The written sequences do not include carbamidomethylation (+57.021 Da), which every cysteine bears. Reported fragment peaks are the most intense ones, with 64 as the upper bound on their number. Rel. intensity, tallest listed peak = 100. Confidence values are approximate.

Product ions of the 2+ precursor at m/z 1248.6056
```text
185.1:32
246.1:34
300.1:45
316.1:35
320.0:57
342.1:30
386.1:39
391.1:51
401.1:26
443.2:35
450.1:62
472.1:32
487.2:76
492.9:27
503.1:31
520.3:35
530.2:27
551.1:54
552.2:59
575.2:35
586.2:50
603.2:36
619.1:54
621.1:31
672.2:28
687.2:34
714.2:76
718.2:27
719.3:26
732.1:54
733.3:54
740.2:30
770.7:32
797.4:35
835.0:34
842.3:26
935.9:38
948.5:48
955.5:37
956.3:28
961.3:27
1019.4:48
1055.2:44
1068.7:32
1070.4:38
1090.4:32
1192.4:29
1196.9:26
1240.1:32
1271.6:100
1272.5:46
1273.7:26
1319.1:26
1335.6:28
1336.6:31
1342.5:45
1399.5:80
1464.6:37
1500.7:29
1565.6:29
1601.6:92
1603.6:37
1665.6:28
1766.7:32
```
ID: VIFGDAEVTTGASNDLQQVTGM[+15.9949]AR
Posterior probability: 0.90
Theoretical neutral mass: 2495.1962 Da
Precursor mass error: +0.2 ppm
Share of listed intensity explained: 20%
Bonds covered: 9 of 23
Precursor neutral mass: 2495.197 Da
Order not fixed by the main ion series: V1-A6, T9-G11, S13-D15, L16-V19, G21-M22, A23-R24
Fragment ions:
- 246.1: y2+ +AR
- 450.1: y4+ +GM[+15.9949]
- 551.1: y5+ +T
- 1019.4: y9+
- 1335.6: y12+ +SND
- 1665.6: y16+
- 603.2: b6+
- 732.1: b7+ +E
- 1090.4: b11+
- 342.1: b3-H2O+
- 714.2: b7-H2O+
- 185.1: a2+

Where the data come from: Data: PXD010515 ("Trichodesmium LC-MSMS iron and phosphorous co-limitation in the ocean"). Taxon: Trichodesmium erythraeum IMS101. Sample details: strain: IMS101. Enzyme: trypsin. Which instrument? Orbitrap Fusion. Fragment masses are of low resolution, good to about 0.5 m/z.